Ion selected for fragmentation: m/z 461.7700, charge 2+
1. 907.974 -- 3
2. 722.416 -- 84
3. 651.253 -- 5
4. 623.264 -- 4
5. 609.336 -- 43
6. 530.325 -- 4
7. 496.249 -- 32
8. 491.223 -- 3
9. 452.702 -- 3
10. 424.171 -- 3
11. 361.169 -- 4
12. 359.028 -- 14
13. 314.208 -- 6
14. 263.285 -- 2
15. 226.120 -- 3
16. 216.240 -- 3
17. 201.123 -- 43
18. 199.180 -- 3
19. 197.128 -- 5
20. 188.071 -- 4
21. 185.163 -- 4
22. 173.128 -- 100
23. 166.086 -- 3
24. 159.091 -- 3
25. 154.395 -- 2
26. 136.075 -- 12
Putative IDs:
1. TVILGRTY 0.80
Precursor neutral mass: 921.525 Da
Fragment assignments: 496.249 -> y4; 609.336 -> y5; 722.416 -> y6; 201.123 -> b2; 314.208 -> b3; 173.128 -> a2; 136.075 -> imm(Y)

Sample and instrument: The digesting enzyme was chymotrypsin. Instrument: Q Exactive (fragmentation by HCD).